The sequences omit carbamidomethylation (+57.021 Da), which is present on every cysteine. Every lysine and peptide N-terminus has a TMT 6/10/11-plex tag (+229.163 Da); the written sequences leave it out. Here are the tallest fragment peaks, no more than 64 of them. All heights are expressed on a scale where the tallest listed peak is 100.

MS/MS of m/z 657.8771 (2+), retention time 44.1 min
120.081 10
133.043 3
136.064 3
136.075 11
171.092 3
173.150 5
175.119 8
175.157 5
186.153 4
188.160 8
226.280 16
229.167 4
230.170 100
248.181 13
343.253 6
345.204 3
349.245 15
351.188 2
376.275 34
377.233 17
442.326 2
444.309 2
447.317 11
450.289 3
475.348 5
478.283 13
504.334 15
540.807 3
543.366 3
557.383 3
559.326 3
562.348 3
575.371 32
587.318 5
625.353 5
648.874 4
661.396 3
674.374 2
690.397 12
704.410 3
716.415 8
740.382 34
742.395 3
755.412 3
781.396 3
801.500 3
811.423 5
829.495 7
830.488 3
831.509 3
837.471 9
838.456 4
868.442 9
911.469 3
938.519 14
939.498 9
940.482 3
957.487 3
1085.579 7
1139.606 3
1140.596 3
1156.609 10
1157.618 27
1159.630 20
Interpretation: FTFDAGAK (0.99)
Molecular formula: C56[13C]8H97N11[15N]2O16
Calculated monoisotopic mass: 1313.7385 Da
Share of listed intensity explained: 57%
Bonds covered: 7 of 7
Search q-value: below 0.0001
From protein: Polyribonucleotide 5'-hydroxyl-kinase Clp1 (CLP1, Q92989)
Residues: 55-62
Order taken from the database: none
Assignments: 120.08: immonium F; 230.17: whole tag; 349.25: a1+; 376.28: y1+; 377.23: b1+; 447.32: y2+; 450.29: a2+; 478.28: b2+; 504.33: y3+; 575.37: y4+; 625.35: b3+; 648.87: p-H2O++; 690.40: y5+; 740.38: b4+; 811.42: b5+; 837.47: y6+; 868.44: b6+; 938.52: y7+

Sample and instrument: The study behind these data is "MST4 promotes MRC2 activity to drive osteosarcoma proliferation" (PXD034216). Sampled organism(s): Homo sapiens. Conditions of this sample: strain: SaOS-2; material: osteosarcoma cells; tmt mix: MST4 overexpression and empty vector control, three replicates each. The protease here was trypsin. Acquired on Orbitrap Fusion with HCD.